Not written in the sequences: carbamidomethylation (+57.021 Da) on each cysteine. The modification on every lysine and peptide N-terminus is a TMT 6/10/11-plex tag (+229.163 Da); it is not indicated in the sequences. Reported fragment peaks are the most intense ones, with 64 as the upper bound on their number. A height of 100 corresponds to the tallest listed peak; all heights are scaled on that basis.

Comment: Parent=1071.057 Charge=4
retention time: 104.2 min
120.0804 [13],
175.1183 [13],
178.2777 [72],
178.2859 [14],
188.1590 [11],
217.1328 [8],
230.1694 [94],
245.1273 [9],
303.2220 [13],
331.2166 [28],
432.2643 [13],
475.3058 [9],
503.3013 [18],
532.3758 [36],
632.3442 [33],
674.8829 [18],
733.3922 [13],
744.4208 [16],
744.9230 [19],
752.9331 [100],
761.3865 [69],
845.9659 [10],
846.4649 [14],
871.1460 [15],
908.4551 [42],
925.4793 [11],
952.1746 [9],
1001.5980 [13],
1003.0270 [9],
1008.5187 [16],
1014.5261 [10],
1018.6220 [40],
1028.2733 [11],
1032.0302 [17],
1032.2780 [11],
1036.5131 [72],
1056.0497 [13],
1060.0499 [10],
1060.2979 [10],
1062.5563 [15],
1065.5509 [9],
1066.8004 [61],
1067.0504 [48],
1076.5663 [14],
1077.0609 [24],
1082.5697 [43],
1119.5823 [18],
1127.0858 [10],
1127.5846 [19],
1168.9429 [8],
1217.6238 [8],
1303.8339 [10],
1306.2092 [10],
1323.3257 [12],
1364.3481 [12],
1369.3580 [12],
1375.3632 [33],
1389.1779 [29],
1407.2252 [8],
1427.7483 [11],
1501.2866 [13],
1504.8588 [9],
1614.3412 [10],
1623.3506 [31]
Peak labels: y1 +R at 175.1183, y2 +K at 532.3758, y6 at 1018.6220, y10 at 1504.8588, y10++ at 752.9331, y12++ +AD at 845.9659, y16++ at 1003.0270, y17++ +F at 1076.5663, y18++ +T at 1127.0858, b1 +T at 331.2166, b2 +T at 432.2643, b3 +A at 503.3013, b4 +E at 632.3442, b5 +E at 761.3865, b6 +F at 908.4551, b7 +Q at 1036.5131, b13++ at 1014.5261, b30+++ at 1369.3580, y6-NH3 at 1001.5980, y10-NH3++ at 744.4208, y24-NH3++ at 1614.3412, b14-H2O++ at 1056.0497, a1 at 303.2220, a3 at 475.3058, a5 at 733.3922, a7 at 1008.5187, internal-PF-CO at 217.1328, internal-PF at 245.1273, F immonium at 120.0804, whole tag at 230.1694, y10-NH3++ isotope at 744.9230, y12++ isotope at 846.4649, y17++ isotope at 1077.0609, y18++ isotope at 1127.5846
Candidate: TTAEEFQPFFNEKTFGAGEADCGLRPLFEKR isolated at M+1
Estimated probability: 75%
Not ruled out: TTAEEFQPFFN[Deamidated]EKTFGAGEADCGLRPLFEKR (confidence 10%)
Precursor neutral mass: 4280.199 Da (M+1 peak)

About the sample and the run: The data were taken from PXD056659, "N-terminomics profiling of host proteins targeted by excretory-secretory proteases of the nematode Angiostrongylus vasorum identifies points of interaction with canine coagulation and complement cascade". Species in the dataset: Canis lupus familiaris and Angiostrongylus vasorum. The sample: material: serum; health: healthy; tmt channels: Angiostrongylus vasorum ESP-treated and PBS control, 5 dogs each; extract: post-polymer N-terminal peptides (TAILS). The protease used was trypsin. Fragmentation by HCD; spectra measured on Orbitrap Fusion Lumos.